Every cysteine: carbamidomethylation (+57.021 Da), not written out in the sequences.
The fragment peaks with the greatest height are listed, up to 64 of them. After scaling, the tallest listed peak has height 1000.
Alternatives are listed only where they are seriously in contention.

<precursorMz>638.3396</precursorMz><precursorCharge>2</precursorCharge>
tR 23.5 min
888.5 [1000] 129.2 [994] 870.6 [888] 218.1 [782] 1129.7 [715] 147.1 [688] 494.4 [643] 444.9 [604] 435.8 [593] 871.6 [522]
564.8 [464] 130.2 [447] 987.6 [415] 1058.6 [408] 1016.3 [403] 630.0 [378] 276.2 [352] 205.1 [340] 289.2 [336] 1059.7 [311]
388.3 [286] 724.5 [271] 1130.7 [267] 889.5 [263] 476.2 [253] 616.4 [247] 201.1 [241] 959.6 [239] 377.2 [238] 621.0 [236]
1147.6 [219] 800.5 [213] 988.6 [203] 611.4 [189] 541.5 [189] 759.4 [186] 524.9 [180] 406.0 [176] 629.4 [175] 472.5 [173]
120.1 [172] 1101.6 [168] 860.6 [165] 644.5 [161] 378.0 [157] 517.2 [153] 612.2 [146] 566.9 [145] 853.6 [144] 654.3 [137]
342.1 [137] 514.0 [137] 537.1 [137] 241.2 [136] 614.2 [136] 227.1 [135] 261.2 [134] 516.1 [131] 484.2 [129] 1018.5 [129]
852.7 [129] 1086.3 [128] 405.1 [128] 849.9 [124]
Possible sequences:
1. TRFAPGEEVAAK [99%]
Modified residues: none
Calculated monoisotopic mass: 1274.6619 Da
Explained intensity: 51%
Observed mass: 1274.665 Da
Residues the ladder does not order: T1-R2, P5-E7
Assigned peaks: 120.1: Imm-F, 129.2: y1-H2O, 147.1: y1, 201.1: y2-NH3, 218.1: y2, 241.2: b2-NH3, 289.2: y3, 377.2: a3, 388.3: y4 or b3-NH3, 405.1: b3, 444.9: b8++, 476.2: b4, 494.4: b9++, 517.2: y5, 759.4: b7, 800.5: y8, 888.5: b8, 889.5: b8 isotope, 987.6: b9, 988.6: b9 isotope, 1018.5: y10, 1058.6: b10, 1059.7: b10 isotope, 1129.7: b11, 1130.7: b11 isotope

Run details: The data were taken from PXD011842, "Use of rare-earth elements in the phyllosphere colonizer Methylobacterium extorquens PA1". The sample was taken from Methylorubrum extorquens PA1. Recorded for this sample: strain: PA1; material: bacterial cells. Protease used: trypsin. Instrument = Orbitrap Fusion; fragmentation = HCD. Low-resolution MS/MS; allow 0.5 m/z on fragment masses.